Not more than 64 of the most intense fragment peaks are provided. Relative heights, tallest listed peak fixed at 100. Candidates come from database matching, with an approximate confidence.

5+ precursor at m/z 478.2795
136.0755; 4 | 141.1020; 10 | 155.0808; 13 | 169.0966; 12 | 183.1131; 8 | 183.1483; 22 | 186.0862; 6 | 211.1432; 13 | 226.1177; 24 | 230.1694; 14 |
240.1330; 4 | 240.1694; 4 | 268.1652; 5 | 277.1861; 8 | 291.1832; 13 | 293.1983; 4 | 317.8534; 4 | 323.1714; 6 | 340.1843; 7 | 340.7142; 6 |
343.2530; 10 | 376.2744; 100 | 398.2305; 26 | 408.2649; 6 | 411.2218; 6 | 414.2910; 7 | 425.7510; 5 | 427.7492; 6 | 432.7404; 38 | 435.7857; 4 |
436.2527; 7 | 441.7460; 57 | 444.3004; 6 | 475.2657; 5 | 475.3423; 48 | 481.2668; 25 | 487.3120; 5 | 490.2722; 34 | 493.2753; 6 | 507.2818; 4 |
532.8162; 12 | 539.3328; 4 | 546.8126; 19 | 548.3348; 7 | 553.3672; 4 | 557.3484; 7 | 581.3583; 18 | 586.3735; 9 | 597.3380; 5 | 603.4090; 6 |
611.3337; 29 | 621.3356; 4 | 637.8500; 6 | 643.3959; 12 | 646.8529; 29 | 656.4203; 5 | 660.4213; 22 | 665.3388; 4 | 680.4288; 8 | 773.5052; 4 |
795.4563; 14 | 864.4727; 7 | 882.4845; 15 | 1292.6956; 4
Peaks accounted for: 141.1020 (AP-CO internal) | 155.0808 (GP internal) | 169.0966 (AP internal) | 183.1483 (PL-CO internal) | 186.0862 (GQ internal) | 211.1432 (PL internal) | 226.1177 (PAG internal) | 230.1694 (cleaved tag) | 240.1330 (APA internal) | 268.1652 (GPL internal) | 291.1832 (b3 2+) | 323.1714 (PAGP internal) | 340.1843 (PLE internal) | 340.7142 (b4 2+) | 343.2530 (b1) | 376.2744 (y1) | 398.2305 (b5 2+) | 411.2218 (PLEA internal) | 432.7404 (b6-H2O 2+) | 435.7857 (y6 2+) | 436.2527 (PAGPL internal) | 441.7460 (b6 2+) | 444.3004 (b2) | 475.3423 (y2) | 481.2668 (b7-H2O 2+) | 490.2722 (b7 2+) | 493.2753 (PAGPLG internal) | 546.8126 (b8 2+) | 548.3348 (y9 2+) | 553.3672 (a3) | 581.3583 (b3) | 586.3735 (y3-NH3) | 611.3337 (b9 2+) | 637.8500 (b10-H2O 2+) | 643.3959 (y4-NH3) | 646.8529 (b10 2+) | 660.4213 (y4) | 680.4288 (b4) | 773.5052 (y5) | 795.4563 (b5) | 864.4727 (b15 2+) | 882.4845 (b6) | 1292.6956 (b10)
ID: (tmt)-LTHVDSPLEAPAGPLGQVK(tmt)
Conf.: almost certain
Modified residues: a TMT 6/10/11-plex tag on the N-terminus and a TMT 6/10/11-plex tag on K19 | Elemental formula: C102[13C]8H181N25[15N]2O31 | Precursor mass error: -0.6 ppm | Explained intensity: 86% | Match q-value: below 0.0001 | From protein: Extended synaptotagmin-1 (ESYT1, Q9BSJ8) | Position in protein: 958-976 | Taxon: Homo sapiens | Measured neutral mass: 2386.361 Da | Order not shown by the fragments: P11-G13, G16-Q17

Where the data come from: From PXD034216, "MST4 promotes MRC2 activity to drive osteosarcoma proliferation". The sample was prepared from Homo sapiens. The sample: strain: SaOS-2; material: osteosarcoma cells; tmt mix: MST4 overexpression and empty vector control, three replicates each. Protease for the digest: trypsin. Instrument and fragmentation method: Orbitrap Fusion, HCD.